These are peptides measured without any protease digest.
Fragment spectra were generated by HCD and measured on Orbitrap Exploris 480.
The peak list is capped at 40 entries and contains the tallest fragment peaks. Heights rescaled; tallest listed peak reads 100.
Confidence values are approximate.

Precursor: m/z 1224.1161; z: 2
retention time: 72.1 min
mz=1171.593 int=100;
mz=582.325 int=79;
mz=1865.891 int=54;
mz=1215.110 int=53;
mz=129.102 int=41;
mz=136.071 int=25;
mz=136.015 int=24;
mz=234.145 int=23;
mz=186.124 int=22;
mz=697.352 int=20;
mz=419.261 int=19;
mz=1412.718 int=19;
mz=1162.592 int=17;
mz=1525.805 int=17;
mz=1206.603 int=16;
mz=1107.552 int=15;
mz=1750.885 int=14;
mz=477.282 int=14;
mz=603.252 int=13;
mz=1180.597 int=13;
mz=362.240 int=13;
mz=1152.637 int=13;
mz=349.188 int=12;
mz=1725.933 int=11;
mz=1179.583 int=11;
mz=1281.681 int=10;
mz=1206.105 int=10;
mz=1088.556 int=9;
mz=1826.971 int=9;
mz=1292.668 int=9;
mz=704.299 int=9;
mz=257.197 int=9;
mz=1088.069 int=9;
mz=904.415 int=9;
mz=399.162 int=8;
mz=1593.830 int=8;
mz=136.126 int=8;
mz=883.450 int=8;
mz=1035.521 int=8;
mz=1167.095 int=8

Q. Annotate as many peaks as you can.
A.
186.124 → internal GK
234.145 → y2
257.197 → internal KK
349.188 → internal YGK
362.240 → y3
399.162 → b6-H2O
419.261 → y4
477.282 → internal YGKK
582.325 → y5
603.252 → b8-H2O
697.352 → y6
704.299 → b9-H2O
883.450 → y8
904.415 → b11-H2O
1088.069 → y20++
1107.552 → b22++
1152.637 → y10
1162.592 → b23-H2O++
1167.095 → y22++
1171.593 → b23++
1215.110 → precursor-H2O++
1281.681 → y11
1412.718 → y12
1525.805 → y13
1725.933 → y15
1750.885 → b18
1826.971 → y16

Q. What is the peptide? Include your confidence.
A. GGGTGSGFTSLLMERLSVDYGKKS - 99%

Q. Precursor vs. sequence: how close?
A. m/z calculated: 1224.1154. Resulting error: +0.6 ppm.